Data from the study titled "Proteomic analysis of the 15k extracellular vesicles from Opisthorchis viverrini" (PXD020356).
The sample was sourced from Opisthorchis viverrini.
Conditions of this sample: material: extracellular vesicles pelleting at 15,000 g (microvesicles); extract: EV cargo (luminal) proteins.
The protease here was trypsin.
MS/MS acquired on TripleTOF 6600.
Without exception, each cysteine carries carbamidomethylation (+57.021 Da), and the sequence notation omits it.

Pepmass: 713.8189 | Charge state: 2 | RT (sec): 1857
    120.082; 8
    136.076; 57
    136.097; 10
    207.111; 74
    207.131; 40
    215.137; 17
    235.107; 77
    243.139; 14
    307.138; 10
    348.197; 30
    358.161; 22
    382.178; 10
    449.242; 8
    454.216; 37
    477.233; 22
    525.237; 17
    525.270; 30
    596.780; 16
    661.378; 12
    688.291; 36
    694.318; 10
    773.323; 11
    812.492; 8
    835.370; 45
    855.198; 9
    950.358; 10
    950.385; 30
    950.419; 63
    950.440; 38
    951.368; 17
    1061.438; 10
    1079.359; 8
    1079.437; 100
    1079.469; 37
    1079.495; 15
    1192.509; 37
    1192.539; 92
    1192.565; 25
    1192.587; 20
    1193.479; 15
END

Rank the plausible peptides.
AYLEDFYAFCK, firm

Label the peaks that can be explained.
1079.437 [y(8)], 1192.539 [y(9)], 235.107 [b(2)], 207.111 [a(2)], 950.419 [y(7)], 136.076 [Imm-Y], 835.370 [y(6)], 454.216 [y(3)], 348.197 [b(3)], 358.161 [internal-LED], 477.233 [b(4)], 596.780 [y(9)++], 307.138 [y(2)], 1061.438 [y(8)-H2O], 382.178 [internal-FYA], 120.082 [Imm-F], 449.242 [a(4)]

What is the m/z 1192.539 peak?
The peak at m/z 1192.539 is the ion y(9), which here means the last 9 residues (LEDFYAFCK), charge 1+.

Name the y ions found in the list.
y2, y3, y6, y7, y8 and y9.

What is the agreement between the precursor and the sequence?
The m/z should be 713.8210 in theory, so the error is -3.0 ppm.